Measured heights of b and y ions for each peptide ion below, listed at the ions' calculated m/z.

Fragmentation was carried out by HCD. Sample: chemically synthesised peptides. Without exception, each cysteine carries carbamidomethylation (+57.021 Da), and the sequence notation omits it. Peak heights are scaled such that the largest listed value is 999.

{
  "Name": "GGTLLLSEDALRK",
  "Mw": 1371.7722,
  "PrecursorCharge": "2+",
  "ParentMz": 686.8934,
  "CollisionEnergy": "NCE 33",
  "mz_values": [147.11, 216.10, 303.21, 329.18, 409.72, 416.30, 442.27, 466.26, 487.34, 522.81, 555.35, 579.35, 602.36, 629.87, 658.38, 731.40, 818.44, 931.52, 1044.60, 1157.69, 1226.67],
  "intensity_values": [30, 400, 60, 470, 30, 30, 290, 80, 220, 120, 40, 90, 150, 30, 10, 190, 999, 989, 450, 50, 10],
  "assignment": ["y1", "b3", "y2", "b4", "y7++", "y3", "b5", "y8++", "y4", "y9++", "b6", "y10++", "y5", "y11++", "y12++", "y6", "y7", "y8", "y9", "y10", "b12"]
}

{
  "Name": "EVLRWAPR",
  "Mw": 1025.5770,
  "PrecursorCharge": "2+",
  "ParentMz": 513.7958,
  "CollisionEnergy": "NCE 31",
  "mz_values": [175.12, 229.12, 272.17, 342.20, 343.21, 399.74, 449.27, 498.30, 529.29, 684.38, 685.39, 755.42, 798.47, 852.47],
  "intensity_values": [509, 310, 370, 40, 410, 100, 999, 320, 989, 120, 70, 739, 10, 240],
  "assignment": ["y1", "b2", "y2", "b3", "y3", "y6++", "y7++", "b4", "y4", "b5", "y5", "b6", "y6", "b7"]
}

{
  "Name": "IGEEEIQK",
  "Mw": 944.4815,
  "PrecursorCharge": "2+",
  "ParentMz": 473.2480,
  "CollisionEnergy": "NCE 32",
  "mz_values": [147.11, 171.11, 275.17, 300.16, 388.26, 429.20, 517.30, 558.24, 646.34, 775.38, 832.40],
  "intensity_values": [160, 200, 160, 30, 110, 20, 90, 90, 140, 170, 999],
  "assignment": ["y1", "b2", "y2", "b3", "y3", "b4", "y4", "b5", "y5", "y6", "y7"]
}

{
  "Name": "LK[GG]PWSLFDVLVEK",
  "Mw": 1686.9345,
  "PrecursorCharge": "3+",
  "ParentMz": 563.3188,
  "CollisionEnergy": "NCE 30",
  "mz_values": [147.11, 276.16, 320.18, 356.23, 363.70, 375.22, 420.24, 425.24, 481.78, 488.31, 551.29, 587.38, 600.82, 639.36, 666.86, 702.40, 726.39, 839.48, 849.47, 962.56, 1049.59, 1101.57],
  "intensity_values": [80, 170, 20, 210, 30, 220, 30, 140, 20, 290, 30, 340, 20, 50, 50, 859, 490, 370, 999, 120, 80, 30],
  "assignment": ["y1", "y2", "b4++", "b2", "b5++", "y3", "b6++", "y7++", "y8++", "y4", "b8++", "y5", "b9++", "b4", "y11++", "y6", "b5", "b6", "y7", "y8", "y9", "b8"]
}

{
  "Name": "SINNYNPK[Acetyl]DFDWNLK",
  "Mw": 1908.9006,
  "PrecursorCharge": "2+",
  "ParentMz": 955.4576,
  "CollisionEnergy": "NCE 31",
  "mz_values": [147.11, 201.12, 260.20, 315.17, 374.24, 429.21, 560.32, 592.27, 602.80, 675.35, 706.32, 803.37, 822.41, 937.44, 1107.55, 1204.60, 1318.64, 1481.71, 1595.75, 1709.79],
  "intensity_values": [80, 160, 80, 100, 150, 120, 320, 200, 210, 160, 30, 50, 190, 240, 80, 999, 290, 60, 30, 10],
  "assignment": ["y1", "b2", "y2", "b3", "y3", "b4", "y4", "b5", "y9++", "y5", "b6", "b7", "y6", "y7", "y8", "y9", "y10", "y11", "y12", "y13"]
}

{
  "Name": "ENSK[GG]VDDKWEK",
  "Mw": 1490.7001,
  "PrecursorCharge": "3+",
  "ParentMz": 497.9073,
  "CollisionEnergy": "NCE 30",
  "mz_values": [147.11, 244.09, 276.16, 295.67, 353.18, 410.70, 460.23, 462.23, 581.30, 590.33, 624.81, 672.33, 681.84, 705.36, 787.36, 820.38, 919.45],
  "intensity_values": [270, 60, 110, 150, 999, 290, 480, 330, 210, 150, 619, 80, 170, 180, 20, 340, 210],
  "assignment": ["y1", "b2", "y2", "y4++", "y5++", "y6++", "y7++", "y3", "y8++", "y4", "y9++", "b5", "y10++", "y5", "b6", "y6", "y7"]
}

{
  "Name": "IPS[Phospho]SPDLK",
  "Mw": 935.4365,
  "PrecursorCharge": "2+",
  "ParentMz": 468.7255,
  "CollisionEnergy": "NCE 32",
  "mz_values": [147.11, 211.14, 236.64, 260.20, 375.22, 378.14, 412.18, 465.17, 472.28, 559.31, 677.25, 823.36],
  "intensity_values": [330, 70, 10, 899, 20, 20, 999, 10, 120, 110, 120, 20],
  "assignment": ["y1", "b2", "y4++", "y2", "y3", "b3", "y7++", "b4", "y4", "y5", "b6", "y7"]
}

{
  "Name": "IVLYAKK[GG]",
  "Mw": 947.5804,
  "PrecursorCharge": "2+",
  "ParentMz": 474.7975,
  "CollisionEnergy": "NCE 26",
  "mz_values": [213.16, 261.16, 326.24, 368.72, 389.25, 418.26, 460.29, 623.35, 736.44, 835.50],
  "intensity_values": [480, 40, 60, 70, 90, 10, 180, 370, 999, 120],
  "assignment": ["b2", "y1", "b3", "y5++", "y2", "y6++", "y3", "y4", "y5", "y6"]
}

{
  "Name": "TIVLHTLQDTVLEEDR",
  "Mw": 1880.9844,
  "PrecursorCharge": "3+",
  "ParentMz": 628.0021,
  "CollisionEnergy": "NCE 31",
  "mz_values": [175.12, 215.14, 290.15, 314.21, 331.16, 419.19, 511.29, 548.23, 561.81, 564.35, 661.32, 665.40, 728.36, 760.38, 778.48, 784.90, 834.43, 861.43, 906.54, 976.46, 1021.57, 1122.62, 1217.60, 1318.65],
  "intensity_values": [120, 270, 110, 30, 30, 200, 20, 500, 80, 70, 999, 80, 160, 190, 60, 20, 140, 110, 80, 150, 90, 70, 80, 60],
  "assignment": ["y1", "b2", "y2", "b3", "y5++", "y3", "b9++", "y4", "b10++", "b5", "y5", "b6", "y12++", "y6", "b7", "y13++", "y14++", "y7", "b8", "y8", "b9", "b10", "y10", "y11"]
}

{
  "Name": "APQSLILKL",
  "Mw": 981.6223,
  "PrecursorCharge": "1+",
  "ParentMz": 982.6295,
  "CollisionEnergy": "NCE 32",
  "mz_values": [169.10, 260.20, 297.16, 373.28, 384.19, 486.36, 497.27, 599.45, 610.36, 686.48, 723.44, 851.53, 911.59],
  "intensity_values": [40, 140, 140, 90, 270, 120, 779, 80, 999, 120, 290, 170, 70],
  "assignment": ["b2", "y2", "b3", "y3", "b4", "y4", "b5", "y5", "b6", "y6", "b7", "b8", "y8"]
}

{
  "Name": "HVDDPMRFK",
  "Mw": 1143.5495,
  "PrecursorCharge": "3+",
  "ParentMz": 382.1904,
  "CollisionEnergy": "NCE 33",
  "mz_values": [147.11, 237.13, 294.18, 339.69, 352.16, 426.20, 450.28, 467.19, 581.32, 678.38, 695.28, 793.40, 908.43],
  "intensity_values": [180, 509, 80, 599, 230, 50, 280, 799, 999, 370, 10, 40, 60],
  "assignment": ["y1", "b2", "y2", "y5++", "b3", "b7++", "y3", "b4", "y4", "y5", "b6", "y6", "y7"]
}